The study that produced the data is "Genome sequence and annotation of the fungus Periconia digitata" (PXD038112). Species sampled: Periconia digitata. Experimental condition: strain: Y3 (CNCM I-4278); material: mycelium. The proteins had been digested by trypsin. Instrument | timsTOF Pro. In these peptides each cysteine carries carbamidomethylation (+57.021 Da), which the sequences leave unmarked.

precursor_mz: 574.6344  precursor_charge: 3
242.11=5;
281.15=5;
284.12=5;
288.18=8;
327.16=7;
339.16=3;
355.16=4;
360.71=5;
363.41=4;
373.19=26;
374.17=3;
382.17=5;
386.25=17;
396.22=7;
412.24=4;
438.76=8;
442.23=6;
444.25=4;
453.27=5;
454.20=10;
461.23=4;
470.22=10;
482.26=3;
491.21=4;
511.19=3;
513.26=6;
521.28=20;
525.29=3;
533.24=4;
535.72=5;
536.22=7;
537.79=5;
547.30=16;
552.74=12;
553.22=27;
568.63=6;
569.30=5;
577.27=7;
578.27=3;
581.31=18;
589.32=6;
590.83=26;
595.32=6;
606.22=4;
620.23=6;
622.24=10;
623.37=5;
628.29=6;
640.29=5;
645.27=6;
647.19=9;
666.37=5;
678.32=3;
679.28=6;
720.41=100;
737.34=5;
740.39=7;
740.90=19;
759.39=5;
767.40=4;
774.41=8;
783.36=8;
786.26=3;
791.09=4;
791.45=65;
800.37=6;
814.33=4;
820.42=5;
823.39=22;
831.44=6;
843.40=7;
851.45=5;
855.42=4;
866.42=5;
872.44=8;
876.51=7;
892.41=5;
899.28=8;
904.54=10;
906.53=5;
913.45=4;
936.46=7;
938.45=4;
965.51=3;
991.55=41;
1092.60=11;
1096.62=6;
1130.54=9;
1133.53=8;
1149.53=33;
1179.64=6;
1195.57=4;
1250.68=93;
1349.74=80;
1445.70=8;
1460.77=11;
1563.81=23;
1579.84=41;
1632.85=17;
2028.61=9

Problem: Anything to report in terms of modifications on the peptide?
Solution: No, none.

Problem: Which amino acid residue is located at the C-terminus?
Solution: Arginine, symbol R.

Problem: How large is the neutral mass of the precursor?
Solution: With 1.00728 as the proton mass, (m/z − 1.00728) × 3 = 1720.881 Da.

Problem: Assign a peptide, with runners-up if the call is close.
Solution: AATEVASTSLAPTHPIR (confidence 0.99)

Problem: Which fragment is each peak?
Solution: 355.16 = b4-H2O, 360.71 = y6++, 396.22 = y7++, 444.25 = y8-NH3++, 568.63 = precursor-H2O+++, 581.31 = y11-H2O++, 623.37 = y5, 666.37 = y13-H2O++, 720.41 = y6, 774.41 = b16++, 791.45 = y7, 800.37 = b9-H2O, 904.54 = y8, 913.45 = b10-H2O, 991.55 = y9, 1092.60 = y10, 1179.64 = y11, 1250.68 = y12, 1349.74 = y13, 1460.77 = y14-H2O, 1579.84 = y15, 1632.85 = y16-H2O